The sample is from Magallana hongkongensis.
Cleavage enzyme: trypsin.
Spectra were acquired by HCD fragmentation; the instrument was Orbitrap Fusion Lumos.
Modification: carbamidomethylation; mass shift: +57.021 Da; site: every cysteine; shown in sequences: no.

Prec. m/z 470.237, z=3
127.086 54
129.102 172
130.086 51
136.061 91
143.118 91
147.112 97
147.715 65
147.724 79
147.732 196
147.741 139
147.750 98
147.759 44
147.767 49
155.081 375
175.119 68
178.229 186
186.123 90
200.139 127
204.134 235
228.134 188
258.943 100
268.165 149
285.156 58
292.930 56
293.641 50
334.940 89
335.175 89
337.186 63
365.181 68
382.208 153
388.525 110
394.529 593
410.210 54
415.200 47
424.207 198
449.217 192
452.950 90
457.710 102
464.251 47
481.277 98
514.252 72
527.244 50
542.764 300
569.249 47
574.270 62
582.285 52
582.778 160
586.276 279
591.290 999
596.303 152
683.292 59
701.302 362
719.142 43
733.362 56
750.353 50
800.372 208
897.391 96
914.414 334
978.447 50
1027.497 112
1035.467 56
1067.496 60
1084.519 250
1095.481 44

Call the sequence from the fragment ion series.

Precursor m/z 470.237, charge 3+, neutral mass 1407.689 Da.

y series, C-terminal residue first, counted from water plus a proton (19.018):
y1 147.112: +128.094 = K
y2 204.134: +57.022 = G
y3 335.175: +131.041 = M
y4 449.217: +114.042 = N
y5 586.276: +137.059 = H
y6 701.302: +115.026 = D
y7 800.372: +99.070 = V
y8 914.414: +114.042 = N
y9 1027.497: +113.083 = L/I
y10 1084.519: +57.022 = G
Delta (MH+ - last y): 324.18 = residues left unassigned

In the b series, reading runs from the N-terminus and begins at a proton (1.007):
b? 228.134: +227.127 = possibly A + R, or L/I + N, or Q + V
b? 382.208: +154.074 = possibly G + P

From b 228.134, y 1084.519 and the neutral mass: 97.05 = P

Combined: [227.127 Da]PGLNVDHNMGK. These steps give only the mass of each gap. L stands for leucine or isoleucine, which have the same mass.

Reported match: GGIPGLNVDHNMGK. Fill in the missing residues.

The gap of 227.127 is GGI, calculated 227.127.
Peptide mass: 1407.693 Da (calculated).

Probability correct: 99%
Peak annotations: 127.086 = PG-CO internal, 129.102 = y1-H2O, 130.086 = y1-NH3, 147.112 = y1, 155.081 = PG internal, 186.123 = y2-H2O, 200.139 = a3, 204.134 = y2, 228.134 = b3, 268.165 = GIP internal, 285.156 = GLN internal, 293.641 = y5++, 335.175 = y3, 382.208 = b5, 394.529 = y11+++, 449.217 = y4, 457.710 = y8++, 481.277 = PGLNV internal, 514.252 = y9++, 542.764 = y10++, 569.249 = y5-NH3, 582.285 = y11-H2O++, 582.778 = y11-NH3++, 586.276 = y5, 591.290 = y11++, 596.303 = PGLNVD internal, 683.292 = y6-H2O, 701.302 = y6, 800.372 = y7, 897.391 = y8-NH3, 914.414 = y8, 1027.497 = y9, 1067.496 = y10-NH3, 1084.519 = y10